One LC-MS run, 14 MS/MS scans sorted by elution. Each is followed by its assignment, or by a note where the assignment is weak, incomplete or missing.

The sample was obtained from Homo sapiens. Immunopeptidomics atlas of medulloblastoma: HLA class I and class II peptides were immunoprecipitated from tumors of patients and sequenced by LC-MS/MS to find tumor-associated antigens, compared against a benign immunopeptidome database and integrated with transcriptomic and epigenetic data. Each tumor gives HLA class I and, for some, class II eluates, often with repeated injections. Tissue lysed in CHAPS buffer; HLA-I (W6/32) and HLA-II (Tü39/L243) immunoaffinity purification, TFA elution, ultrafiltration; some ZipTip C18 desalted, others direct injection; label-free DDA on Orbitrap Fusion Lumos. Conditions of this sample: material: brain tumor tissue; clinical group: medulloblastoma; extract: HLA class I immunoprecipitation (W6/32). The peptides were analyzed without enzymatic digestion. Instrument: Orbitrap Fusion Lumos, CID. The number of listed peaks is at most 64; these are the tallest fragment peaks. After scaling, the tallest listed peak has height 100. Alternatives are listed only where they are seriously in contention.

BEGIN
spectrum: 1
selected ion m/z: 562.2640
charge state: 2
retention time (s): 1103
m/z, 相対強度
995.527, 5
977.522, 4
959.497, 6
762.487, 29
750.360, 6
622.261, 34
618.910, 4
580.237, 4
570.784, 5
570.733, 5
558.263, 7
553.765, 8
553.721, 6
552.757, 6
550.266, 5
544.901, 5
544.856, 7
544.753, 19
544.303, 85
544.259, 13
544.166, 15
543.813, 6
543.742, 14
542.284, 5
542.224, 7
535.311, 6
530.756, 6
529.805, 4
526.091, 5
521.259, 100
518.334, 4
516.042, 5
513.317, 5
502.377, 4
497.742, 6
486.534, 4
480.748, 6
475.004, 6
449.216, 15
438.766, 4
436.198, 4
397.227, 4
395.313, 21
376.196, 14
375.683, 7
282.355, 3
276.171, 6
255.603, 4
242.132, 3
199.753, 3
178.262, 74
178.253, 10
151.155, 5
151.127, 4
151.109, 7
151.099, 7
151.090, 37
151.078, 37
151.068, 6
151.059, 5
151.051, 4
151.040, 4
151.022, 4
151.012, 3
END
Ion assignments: -
Assignment: unidentified

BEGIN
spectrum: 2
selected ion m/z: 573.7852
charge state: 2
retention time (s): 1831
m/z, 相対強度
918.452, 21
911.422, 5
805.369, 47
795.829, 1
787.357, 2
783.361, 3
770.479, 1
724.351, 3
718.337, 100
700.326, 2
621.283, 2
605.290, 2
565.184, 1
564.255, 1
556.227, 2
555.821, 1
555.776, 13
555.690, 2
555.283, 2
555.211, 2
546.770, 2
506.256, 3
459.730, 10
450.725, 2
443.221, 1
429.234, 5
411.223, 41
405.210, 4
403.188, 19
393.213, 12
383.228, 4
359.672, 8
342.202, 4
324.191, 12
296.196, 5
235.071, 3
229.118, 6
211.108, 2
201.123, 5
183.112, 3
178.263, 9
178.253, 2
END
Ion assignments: 405.210 [y3 +TER] | 506.256 [y4 +T] | 621.283 [y5 +D] | 718.337 [y6 +P] | 359.672 [y6++] | 805.369 [y7 +S] | 403.188 [y7++] | 918.452 [y8 +I] | 459.730 [y8++] | 229.118 [b2 +EV] | 342.202 [b3 +I] | 429.234 [b4 +S] | 700.326 [y6-H2O] | 787.357 [y7-H2O] | 450.725 [y8-H2O++] | 211.108 [b2-H2O] | 324.191 [b3-H2O] | 411.223 [b4-H2O] | 724.351 [b7-H2O] | 201.123 [a2]
Assignment: EVISPDTTER [high]
Modifications: none; Calculated mass: 1145.5564 Da; Precursor mass error: -0.5 ppm; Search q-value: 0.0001

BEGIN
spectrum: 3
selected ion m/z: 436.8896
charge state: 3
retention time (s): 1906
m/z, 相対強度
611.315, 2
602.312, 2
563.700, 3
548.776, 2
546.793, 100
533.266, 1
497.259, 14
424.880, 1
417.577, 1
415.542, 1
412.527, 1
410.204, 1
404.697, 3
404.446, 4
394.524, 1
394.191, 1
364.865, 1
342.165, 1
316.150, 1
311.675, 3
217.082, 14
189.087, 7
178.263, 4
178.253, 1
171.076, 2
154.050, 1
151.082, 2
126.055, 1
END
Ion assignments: 311.675 [y4++] | 497.259 [y7++ +ELE] | 546.793 [y8++ +V] | 364.865 [y8+++] | 611.315 [y9++ +E] | 217.082 [b2 +SE] | 316.150 [b3 +V] | 602.312 [y9-H2O++] | 189.087 [a2]
Assignment: SEVELEQRRY [fairly high]
Modifications: none; Calculated mass: 1307.6470 Da; Precursor mass error: -0.0 ppm; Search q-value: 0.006

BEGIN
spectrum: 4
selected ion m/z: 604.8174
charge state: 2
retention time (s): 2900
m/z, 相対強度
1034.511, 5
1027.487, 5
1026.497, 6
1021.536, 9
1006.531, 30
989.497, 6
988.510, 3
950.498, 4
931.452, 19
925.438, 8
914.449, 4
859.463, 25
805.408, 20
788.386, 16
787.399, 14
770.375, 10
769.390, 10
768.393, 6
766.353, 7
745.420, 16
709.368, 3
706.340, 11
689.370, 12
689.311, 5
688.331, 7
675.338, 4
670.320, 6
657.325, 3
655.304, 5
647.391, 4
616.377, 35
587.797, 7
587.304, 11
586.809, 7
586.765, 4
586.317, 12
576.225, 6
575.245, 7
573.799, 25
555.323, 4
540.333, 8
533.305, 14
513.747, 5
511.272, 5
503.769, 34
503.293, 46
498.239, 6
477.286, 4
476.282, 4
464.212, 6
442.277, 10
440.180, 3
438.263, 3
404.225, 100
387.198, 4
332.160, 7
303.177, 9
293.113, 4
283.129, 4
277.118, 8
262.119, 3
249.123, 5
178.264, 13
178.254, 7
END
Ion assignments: 303.177 [y2 +QR] | 404.225 [y3 +T] | 503.293 [y4 +V] | 616.377 [y5 +L] | 745.420 [y6 +E] | 859.463 [y7 +N] | 1006.531 [y8 +F] | 503.769 [y8++] | 464.212 [b4] | 706.340 [b6 +EL] | 805.408 [b7 +V] | 1034.511 [b9 +TQ] | 387.198 [y3-NH3] | 989.497 [y8-NH3] | 332.160 [b3-H2O] | 575.245 [b5-H2O] | 576.225 [b5-NH3] | 688.331 [b6-H2O] | 689.311 [b6-NH3] | 787.399 [b7-H2O] | 788.386 [b7-NH3] | 249.123 [internal TF] | 262.119 [internal FN]
Assignment: TTFNELVTQR [high]
Modifications: none; Calculated mass: 1207.6197 Da; Precursor mass error: +0.5 ppm; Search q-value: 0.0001
Probable co-eluting peptide: FEYIRSETY/2 at m/z 604.29, with 277.118 [b2] | 283.129 [y2] | 440.180 [b3] | 655.304 [y5] | 709.368 [b5] | 768.393 [y6] | 925.438 [b7] | 931.452 [y7]

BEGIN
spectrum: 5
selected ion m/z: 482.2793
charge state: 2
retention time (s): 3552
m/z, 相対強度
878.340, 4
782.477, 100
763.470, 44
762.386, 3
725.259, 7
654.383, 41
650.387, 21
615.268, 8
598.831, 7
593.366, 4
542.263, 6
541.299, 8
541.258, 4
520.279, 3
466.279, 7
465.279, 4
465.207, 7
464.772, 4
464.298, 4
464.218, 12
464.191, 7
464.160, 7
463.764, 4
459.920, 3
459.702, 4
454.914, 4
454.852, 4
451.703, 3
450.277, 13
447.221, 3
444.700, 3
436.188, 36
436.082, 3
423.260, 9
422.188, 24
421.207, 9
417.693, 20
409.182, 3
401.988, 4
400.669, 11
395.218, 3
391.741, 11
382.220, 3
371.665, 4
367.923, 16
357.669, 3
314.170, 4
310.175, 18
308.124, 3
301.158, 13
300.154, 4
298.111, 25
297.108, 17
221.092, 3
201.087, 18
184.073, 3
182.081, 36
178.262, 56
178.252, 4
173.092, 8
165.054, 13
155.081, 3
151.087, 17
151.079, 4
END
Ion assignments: 182.081 [y1 +Y] | 310.175 [y2 +K] | 423.260 [y3 +L] | 593.366 [y5 +GL] | 650.387 [y6 +G] | 763.470 [y7 +L] | 201.087 [b2 +AE] | 314.170 [b3 +L] | 541.299 [b6 +GGL] | 654.383 [b7 +L] | 782.477 [b8 +K] | 391.741 [b8++] | 173.092 [a2] | 300.154 [internal ELG]
Assignment: AELGGLLKY [medium]; else AELNILKY [very low]

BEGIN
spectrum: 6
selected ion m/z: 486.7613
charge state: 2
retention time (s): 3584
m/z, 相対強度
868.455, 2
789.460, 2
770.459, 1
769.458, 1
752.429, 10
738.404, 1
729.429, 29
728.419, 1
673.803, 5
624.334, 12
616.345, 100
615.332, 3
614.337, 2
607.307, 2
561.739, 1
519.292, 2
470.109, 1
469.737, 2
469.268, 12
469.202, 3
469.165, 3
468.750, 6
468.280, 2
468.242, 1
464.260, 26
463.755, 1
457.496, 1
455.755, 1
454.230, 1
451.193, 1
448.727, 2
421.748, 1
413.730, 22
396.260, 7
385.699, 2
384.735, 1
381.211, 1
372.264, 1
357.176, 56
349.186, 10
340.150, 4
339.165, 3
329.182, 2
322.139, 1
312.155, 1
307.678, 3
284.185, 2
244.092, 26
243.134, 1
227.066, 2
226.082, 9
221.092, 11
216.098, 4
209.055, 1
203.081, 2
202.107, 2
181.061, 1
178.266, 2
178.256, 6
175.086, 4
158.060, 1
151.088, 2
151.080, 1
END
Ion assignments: -
Assignment: not identified

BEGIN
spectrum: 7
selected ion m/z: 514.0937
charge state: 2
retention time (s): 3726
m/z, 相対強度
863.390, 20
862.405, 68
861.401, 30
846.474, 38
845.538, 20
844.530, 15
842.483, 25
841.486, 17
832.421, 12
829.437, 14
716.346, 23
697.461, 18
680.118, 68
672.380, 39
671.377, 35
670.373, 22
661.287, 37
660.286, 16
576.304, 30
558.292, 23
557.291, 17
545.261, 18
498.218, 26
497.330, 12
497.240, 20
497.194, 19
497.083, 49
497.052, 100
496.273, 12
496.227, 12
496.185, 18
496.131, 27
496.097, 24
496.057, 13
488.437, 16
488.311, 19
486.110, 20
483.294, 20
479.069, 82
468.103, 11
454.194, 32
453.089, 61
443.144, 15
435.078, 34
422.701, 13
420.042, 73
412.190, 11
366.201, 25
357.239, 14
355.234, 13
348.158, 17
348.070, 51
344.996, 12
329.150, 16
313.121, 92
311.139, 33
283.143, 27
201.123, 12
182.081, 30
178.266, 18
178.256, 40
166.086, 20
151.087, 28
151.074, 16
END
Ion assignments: -
Assignment: no reliable match

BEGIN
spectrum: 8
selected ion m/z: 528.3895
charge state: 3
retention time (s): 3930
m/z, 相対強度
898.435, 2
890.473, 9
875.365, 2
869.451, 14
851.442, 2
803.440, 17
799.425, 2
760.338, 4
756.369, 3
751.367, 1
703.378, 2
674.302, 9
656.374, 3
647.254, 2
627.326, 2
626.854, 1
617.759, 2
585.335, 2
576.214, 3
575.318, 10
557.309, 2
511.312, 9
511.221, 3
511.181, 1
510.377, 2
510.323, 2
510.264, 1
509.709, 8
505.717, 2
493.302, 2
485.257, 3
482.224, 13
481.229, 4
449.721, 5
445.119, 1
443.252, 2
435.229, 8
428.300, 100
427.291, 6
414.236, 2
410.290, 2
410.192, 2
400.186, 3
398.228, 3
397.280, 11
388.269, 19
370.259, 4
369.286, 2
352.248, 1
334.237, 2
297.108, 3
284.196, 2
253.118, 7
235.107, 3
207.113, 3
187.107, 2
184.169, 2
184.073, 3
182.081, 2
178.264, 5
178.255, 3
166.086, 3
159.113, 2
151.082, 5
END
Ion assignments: -
Assignment: unassigned

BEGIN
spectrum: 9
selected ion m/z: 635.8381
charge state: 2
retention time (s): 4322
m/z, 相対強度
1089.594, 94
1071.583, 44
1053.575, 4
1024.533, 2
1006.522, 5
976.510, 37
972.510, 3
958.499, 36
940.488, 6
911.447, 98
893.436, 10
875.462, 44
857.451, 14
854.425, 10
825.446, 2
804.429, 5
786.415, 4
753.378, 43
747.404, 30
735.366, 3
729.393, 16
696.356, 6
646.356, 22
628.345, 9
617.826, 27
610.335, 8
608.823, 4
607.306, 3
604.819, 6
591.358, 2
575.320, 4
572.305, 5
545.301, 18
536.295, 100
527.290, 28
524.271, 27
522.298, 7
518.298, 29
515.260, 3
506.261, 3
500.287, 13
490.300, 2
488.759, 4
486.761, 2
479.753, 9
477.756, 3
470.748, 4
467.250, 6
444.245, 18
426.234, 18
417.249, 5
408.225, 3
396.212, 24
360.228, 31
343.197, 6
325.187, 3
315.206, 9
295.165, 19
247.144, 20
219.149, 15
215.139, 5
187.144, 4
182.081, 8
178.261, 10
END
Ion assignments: 182.081 [y1 +Y] | 295.165 [y2 +L] | 396.212 [y3 +T] | 467.250 [y4 +A] | 524.271 [y5 +G] | 696.356 [y7 +AT] | 753.378 [y8 +G] | 854.425 [y9 +T] | 911.447 [y10 +G] | 1024.533 [y11 +I] | 247.144 [b2 +VF] | 360.228 [b3 +I] | 417.249 [b4 +G] | 518.298 [b5 +T] | 575.320 [b6 +G] | 646.356 [b7 +A] | 747.404 [b8 +T] | 804.429 [b9 +G] | 875.462 [b10 +A] | 976.510 [b11 +T] | 1089.594 [b12 +L] | 506.261 [y5-H2O] | 607.306 [y6-H2O] | 735.366 [y8-H2O] | 893.436 [y10-H2O] | 1006.522 [y11-H2O] | 500.287 [b5-H2O] | 628.345 [b7-H2O] | 729.393 [b8-H2O] | 786.415 [b9-H2O] | 857.451 [b10-H2O] | 958.499 [b11-H2O] | 1071.583 [b12-H2O] | 219.149 [a2] | 490.300 [a5] | 187.144 [internal TL-CO] | 215.139 [internal TL] | 343.197 [internal GATL]
Assignment: VFIGTGATGATLY [high]
Modifications: none; Calculated mass: 1269.6605 Da; Precursor mass error: +0.9 ppm; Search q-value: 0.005

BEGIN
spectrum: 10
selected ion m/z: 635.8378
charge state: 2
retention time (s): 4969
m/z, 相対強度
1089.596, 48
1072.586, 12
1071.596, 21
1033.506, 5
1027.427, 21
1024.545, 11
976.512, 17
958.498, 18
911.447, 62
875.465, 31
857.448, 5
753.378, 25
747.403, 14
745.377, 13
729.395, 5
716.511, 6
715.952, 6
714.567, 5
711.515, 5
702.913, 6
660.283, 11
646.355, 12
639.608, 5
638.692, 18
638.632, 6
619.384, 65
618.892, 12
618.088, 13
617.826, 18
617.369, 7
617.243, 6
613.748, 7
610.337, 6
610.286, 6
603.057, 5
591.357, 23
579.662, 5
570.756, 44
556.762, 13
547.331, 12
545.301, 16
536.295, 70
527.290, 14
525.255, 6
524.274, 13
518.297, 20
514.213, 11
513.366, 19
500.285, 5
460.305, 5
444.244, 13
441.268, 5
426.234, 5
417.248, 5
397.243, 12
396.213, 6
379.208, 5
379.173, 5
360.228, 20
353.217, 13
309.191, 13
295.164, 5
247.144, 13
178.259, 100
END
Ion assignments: 295.164 [y2 +LY] | 396.213 [y3 +T] | 524.274 [y5 +GA] | 753.378 [y8 +GAT] | 911.447 [y10 +GT] | 247.144 [b2 +VF] | 360.228 [b3 +I] | 417.248 [b4 +G] | 518.297 [b5 +T] | 646.355 [b7 +GA] | 747.403 [b8 +T] | 875.465 [b10 +GA] | 976.512 [b11 +T] | 1089.596 [b12 +L] | 500.285 [b5-H2O] | 729.395 [b8-H2O] | 857.448 [b10-H2O] | 958.498 [b11-H2O]
Assignment: VFIGTGATGATLY [high]
Modifications: none; Calculated mass: 1269.6605 Da; Precursor mass error: +0.4 ppm; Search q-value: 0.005

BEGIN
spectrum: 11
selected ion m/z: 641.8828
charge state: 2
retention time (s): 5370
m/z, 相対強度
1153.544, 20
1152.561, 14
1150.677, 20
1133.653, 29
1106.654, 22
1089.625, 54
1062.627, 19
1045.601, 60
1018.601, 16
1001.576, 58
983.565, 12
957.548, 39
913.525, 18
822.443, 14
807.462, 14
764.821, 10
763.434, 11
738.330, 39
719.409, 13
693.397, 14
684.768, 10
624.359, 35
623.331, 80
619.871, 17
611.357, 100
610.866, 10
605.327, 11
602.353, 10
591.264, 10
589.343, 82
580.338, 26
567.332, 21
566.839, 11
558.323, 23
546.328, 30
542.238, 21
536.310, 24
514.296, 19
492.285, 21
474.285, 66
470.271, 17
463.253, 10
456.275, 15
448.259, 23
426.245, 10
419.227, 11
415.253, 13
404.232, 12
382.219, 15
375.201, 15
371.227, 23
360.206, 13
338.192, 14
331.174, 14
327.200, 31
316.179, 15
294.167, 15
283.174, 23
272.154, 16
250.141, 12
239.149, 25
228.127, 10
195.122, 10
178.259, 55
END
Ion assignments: -
Assignment: no reliable match

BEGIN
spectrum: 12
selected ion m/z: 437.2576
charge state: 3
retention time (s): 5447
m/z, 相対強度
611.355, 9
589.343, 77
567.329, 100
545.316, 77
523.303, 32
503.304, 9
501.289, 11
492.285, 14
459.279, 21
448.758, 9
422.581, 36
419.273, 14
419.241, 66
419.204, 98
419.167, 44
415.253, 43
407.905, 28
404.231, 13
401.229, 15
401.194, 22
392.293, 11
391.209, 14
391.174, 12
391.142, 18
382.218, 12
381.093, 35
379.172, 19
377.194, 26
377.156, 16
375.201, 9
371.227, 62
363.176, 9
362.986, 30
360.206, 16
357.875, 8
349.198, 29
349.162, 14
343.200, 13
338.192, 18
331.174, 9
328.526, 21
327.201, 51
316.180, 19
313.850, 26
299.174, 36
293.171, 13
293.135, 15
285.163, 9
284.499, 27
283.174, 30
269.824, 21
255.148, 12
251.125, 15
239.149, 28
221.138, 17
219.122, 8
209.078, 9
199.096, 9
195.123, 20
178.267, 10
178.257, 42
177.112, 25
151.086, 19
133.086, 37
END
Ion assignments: -
Assignment: not identified

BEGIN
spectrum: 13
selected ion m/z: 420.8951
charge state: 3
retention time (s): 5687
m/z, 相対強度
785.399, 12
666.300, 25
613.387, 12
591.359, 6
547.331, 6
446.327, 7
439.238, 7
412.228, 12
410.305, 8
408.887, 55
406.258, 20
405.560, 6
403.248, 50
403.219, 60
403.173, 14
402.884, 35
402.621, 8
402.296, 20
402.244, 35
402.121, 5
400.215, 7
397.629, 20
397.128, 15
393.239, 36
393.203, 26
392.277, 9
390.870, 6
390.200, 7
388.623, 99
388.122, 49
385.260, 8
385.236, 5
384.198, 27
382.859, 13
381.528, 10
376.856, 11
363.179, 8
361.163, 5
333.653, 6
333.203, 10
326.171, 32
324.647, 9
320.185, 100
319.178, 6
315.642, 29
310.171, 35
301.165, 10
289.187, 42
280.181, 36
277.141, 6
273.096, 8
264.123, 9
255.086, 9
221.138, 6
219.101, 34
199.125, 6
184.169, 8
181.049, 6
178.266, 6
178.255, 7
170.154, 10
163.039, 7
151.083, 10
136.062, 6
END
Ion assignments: -
Assignment: no confident match

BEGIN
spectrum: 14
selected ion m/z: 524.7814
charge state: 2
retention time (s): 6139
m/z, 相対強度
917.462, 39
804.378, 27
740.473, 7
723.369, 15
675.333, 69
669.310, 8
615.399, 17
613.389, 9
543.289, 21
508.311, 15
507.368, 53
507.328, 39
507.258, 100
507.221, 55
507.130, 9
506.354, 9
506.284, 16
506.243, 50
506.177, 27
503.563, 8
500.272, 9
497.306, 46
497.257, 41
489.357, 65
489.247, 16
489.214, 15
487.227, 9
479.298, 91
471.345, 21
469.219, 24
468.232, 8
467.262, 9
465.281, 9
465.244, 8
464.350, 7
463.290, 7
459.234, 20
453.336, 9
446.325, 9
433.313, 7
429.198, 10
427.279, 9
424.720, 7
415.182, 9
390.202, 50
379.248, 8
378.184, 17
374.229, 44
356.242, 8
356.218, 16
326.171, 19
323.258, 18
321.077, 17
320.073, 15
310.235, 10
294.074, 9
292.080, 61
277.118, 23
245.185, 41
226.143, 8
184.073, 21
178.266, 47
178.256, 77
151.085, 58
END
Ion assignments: 245.185 [y2 +LL] | 374.229 [y3 +E] | 415.182 [b4] | 675.333 [b6 +IF] | 804.378 [b7 +E] | 917.462 [b8 +L] | 356.218 [y3-H2O]
Assignment: AEVDIFELL [high]
Modifications: none; Calculated mass: 1047.5488 Da; Precursor mass error: -0.6 ppm; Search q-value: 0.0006